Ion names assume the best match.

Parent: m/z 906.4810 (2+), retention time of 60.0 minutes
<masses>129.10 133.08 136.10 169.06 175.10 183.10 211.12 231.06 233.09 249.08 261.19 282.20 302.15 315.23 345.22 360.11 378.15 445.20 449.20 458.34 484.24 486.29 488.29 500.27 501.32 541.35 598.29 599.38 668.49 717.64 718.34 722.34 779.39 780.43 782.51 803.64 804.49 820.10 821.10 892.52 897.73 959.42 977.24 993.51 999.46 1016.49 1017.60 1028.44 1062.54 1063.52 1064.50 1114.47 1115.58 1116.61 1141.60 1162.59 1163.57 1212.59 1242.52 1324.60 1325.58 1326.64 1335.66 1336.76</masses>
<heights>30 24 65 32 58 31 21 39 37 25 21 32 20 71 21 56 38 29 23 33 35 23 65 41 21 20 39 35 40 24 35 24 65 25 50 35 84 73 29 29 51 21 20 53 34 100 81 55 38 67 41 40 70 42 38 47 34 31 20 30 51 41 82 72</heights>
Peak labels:
136.10: immonium Y
175.10: y1
231.06: b2-H2O
249.08: b2
360.11: b3-H2O
378.15: b3
449.20: a4
488.29: y4
668.49: y12++
718.34: y13++
782.51: y14++
897.73: p-H2O++
959.42: y8
1016.49: y9
1017.60: y9 13C
1115.58: y10
1116.61: y10 13C
1324.60: b12
1335.66: y12
1336.76: y12 13C
Likeliest peptide: FTEVGYVGKEVDSIIR (prob. 99%)
Elemental formula: C82H130N20O26
Calculated mass: 1810.9465 Da
Precursor error: +0.5 ppm
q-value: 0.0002
Precursor neutral mass: 1810.947 Da

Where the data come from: Cleavage enzyme: trypsin. The mass spectrometer used was Orbitrap Fusion, with HCD as the fragmentation method. The fragment scans are low resolution (about ±0.5 m/z).